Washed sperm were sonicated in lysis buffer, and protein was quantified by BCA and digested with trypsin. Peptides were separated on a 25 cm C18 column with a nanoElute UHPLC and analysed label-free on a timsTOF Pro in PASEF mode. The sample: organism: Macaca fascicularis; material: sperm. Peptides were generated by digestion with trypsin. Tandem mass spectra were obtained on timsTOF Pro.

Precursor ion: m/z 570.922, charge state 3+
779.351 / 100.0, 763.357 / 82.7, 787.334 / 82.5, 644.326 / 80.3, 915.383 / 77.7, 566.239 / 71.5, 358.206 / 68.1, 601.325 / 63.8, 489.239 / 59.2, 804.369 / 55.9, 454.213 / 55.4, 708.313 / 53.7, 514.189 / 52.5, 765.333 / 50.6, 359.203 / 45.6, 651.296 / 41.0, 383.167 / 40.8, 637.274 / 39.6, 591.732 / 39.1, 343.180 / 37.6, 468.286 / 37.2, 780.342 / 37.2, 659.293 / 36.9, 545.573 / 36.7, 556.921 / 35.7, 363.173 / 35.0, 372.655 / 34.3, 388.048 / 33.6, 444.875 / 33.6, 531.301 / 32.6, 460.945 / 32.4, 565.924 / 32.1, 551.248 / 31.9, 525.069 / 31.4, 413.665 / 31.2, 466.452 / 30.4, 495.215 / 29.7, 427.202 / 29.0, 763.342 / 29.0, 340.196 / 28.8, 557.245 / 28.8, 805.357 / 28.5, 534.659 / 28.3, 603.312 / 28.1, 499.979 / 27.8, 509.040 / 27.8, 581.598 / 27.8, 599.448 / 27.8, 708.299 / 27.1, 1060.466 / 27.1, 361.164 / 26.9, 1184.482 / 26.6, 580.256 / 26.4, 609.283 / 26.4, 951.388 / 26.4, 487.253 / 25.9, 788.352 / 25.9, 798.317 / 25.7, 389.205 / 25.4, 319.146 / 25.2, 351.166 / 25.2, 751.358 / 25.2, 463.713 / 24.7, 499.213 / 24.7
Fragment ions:
* 358.21 = y3 +PNK
* 644.33 = y5 +DK(carb)
* 804.37 = y6 +C(cam)
* 1060.47 = y9 +GAQ
* 651.30 = b6
* 708.31 = b7 +G
* 779.35 = b8 +A
* 454.21 = b9 2+ +Q
* 591.73 = b11 2+ +C(cam)D
* 340.20 = y3-H2O
* 787.33 = y6-NH3
* 915.38 = y7-NH3
* 751.36 = a8
Proposed sequence: AAAHHYGAQC(cam)DK(carb)PNK
Reliability: fairly confident
Modified residues: carbamidomethylation on C10 and carbamylation on K12
Chemical formula: C71H107N25O23S
Monoisotopic mass: 1709.7692 Da
Backbone bonds with an ion: 7 of 14
Measured neutral mass: 1709.744 Da
Stretches of unproven order: A1-Y6, P13-K15